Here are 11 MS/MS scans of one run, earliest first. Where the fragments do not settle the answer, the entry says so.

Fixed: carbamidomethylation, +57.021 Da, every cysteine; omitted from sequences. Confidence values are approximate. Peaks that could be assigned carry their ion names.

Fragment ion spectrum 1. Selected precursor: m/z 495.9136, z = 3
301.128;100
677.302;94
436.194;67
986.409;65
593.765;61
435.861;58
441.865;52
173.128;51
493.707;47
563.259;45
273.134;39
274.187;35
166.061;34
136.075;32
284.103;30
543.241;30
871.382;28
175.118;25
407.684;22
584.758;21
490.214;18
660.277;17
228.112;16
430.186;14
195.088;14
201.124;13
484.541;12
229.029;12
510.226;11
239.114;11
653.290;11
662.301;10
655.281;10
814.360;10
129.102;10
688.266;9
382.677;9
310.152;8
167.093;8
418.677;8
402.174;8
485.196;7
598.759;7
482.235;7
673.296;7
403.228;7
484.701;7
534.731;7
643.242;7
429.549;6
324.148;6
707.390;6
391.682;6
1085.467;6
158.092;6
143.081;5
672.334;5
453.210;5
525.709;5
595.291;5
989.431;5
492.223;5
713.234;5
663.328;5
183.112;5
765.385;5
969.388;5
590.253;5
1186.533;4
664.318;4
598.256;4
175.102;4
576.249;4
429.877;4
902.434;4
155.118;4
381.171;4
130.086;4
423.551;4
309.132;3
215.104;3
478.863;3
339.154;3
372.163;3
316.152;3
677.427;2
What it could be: unidentified

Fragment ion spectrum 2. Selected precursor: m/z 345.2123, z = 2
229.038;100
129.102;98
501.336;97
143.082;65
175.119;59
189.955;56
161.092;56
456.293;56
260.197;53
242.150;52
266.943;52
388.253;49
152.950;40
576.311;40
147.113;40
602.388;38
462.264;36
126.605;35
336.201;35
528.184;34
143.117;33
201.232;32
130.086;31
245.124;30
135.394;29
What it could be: not identified

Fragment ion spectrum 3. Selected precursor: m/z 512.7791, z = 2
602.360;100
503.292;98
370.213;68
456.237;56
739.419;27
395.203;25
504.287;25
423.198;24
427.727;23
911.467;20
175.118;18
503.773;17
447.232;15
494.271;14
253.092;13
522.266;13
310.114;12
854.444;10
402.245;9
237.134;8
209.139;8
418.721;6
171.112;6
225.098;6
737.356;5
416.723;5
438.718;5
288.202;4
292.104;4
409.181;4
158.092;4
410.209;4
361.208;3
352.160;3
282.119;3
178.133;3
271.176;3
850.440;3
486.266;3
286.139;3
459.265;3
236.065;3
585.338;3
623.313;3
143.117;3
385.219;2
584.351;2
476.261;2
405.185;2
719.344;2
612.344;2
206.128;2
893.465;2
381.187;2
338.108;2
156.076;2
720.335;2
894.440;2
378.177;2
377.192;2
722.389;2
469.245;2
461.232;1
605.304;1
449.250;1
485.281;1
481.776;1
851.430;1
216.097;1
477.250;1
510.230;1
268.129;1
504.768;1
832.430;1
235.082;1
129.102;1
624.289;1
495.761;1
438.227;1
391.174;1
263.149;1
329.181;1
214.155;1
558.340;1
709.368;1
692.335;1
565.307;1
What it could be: no confident match

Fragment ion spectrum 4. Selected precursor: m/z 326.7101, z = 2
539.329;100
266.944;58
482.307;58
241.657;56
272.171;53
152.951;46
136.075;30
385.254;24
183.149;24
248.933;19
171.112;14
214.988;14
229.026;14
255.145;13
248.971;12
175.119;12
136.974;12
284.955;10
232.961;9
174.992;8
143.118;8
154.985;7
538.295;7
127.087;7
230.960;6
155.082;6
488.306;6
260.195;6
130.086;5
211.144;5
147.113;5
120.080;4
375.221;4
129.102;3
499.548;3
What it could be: not identified

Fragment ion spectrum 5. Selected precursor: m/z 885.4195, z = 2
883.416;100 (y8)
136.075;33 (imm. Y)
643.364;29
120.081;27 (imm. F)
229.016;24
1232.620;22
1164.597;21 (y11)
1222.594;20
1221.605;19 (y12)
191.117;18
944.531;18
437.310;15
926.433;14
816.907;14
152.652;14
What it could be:
* FSDQAGPAIPTSNSYSK (confidence 60%)

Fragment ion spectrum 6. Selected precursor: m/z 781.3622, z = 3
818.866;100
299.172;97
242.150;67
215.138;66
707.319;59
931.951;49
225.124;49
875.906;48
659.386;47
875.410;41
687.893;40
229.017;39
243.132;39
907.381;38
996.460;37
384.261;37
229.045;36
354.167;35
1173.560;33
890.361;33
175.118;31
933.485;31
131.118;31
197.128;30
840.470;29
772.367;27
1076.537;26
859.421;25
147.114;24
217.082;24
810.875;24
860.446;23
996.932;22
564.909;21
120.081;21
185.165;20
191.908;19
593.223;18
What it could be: none found

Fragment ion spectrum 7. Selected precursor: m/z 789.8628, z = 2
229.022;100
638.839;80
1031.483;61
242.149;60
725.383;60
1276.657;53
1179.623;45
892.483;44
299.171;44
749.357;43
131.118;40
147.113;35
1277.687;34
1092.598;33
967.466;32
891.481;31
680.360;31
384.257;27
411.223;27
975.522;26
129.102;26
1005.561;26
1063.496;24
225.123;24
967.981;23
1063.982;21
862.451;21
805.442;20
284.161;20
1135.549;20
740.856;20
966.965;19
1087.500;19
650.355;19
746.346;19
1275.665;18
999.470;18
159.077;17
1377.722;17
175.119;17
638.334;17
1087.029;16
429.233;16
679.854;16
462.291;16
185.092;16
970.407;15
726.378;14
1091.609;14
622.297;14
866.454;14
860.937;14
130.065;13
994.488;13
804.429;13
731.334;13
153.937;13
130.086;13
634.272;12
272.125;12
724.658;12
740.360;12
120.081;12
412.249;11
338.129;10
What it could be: unassigned

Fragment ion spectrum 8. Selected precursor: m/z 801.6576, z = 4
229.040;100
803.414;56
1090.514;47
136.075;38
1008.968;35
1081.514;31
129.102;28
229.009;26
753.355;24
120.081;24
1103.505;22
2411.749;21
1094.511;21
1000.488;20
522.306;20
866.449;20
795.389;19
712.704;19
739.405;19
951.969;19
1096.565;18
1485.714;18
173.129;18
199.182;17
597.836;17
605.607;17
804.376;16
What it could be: no confident match

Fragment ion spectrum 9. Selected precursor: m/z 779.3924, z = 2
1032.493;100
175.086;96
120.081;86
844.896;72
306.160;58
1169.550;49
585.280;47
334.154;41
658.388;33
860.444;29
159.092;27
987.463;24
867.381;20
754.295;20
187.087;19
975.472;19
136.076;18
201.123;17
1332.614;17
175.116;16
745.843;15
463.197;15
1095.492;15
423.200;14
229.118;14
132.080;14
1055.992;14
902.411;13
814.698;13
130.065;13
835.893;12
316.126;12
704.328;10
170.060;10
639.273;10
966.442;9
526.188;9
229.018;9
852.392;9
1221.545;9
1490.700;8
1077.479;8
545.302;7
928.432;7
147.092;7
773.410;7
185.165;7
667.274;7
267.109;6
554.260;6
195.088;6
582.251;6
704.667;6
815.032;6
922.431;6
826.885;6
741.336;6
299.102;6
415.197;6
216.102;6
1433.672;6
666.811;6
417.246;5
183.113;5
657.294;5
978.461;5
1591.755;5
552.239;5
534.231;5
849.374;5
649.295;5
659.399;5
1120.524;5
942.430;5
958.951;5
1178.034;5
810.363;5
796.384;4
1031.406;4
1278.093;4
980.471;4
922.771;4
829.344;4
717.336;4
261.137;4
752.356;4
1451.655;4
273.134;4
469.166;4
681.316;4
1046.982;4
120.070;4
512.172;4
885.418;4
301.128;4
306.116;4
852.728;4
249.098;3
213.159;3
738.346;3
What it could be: no confident match
A peptide near this m/z would explain some peaks: FWEVISDEHGIDPTGTYHGDSDLQLER (4+, m/z 779.86): 334.154 b2 | 417.246 y3 | 463.197 b3 | 545.302 y4 | 658.388 y5 | 773.410 y6 | 860.444 y7 | 975.472 y8 | 1032.493 y9 | 1169.550 y10 | 1332.614 y11 | 1433.672 y12

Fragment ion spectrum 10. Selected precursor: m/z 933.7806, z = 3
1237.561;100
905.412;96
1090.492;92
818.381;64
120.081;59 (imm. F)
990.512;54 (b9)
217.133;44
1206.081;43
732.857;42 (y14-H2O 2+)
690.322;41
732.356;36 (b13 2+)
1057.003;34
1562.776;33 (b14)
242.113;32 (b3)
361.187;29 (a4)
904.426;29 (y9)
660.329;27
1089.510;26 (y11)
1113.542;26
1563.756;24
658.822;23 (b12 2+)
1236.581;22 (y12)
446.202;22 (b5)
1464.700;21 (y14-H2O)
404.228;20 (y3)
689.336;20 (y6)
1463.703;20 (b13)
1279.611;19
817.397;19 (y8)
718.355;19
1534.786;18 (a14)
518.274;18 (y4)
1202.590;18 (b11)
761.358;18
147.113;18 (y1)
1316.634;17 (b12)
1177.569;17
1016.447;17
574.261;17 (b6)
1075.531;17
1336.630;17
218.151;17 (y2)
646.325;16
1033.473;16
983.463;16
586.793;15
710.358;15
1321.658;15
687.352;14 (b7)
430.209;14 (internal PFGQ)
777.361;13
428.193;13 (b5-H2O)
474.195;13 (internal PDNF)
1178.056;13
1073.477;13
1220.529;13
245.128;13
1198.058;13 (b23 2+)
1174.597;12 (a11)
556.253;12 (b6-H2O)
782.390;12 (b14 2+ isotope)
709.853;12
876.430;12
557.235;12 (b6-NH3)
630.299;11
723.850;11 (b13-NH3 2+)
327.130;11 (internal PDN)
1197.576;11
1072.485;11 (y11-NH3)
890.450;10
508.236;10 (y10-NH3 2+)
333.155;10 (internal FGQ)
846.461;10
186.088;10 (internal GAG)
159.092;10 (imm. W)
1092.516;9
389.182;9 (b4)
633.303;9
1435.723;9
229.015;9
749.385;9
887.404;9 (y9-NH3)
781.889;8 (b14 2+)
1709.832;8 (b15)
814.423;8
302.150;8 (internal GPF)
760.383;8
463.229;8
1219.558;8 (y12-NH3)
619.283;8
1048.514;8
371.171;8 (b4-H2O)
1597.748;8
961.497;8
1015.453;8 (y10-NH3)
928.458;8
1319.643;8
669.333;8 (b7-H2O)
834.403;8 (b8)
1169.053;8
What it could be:
* SGPFGQIFRPDNFVFGQSGAGNNWAK isolated at M+1 (confidence 90%)
Calculated monoisotopic mass: 2797.3361 Da | Bond coverage: 19 of 25 | Order not shown by the fragments: S1-P3, P10-D11, G16-Q17, G19-A20, G21-N22

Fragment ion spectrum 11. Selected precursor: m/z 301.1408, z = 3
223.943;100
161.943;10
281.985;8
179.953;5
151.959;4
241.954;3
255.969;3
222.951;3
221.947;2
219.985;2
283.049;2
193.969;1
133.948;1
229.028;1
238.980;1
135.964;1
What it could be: unknown

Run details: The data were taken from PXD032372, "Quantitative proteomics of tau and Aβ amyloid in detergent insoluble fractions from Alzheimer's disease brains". Sample: Homo sapiens. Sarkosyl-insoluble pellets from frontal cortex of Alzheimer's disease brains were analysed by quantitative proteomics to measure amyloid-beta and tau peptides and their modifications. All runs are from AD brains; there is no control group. Sample details: material: frontal cortex; clinical group: Alzheimer's disease. The protease used was trypsin. Spectra from Orbitrap Eclipse, fragmentation method HCD.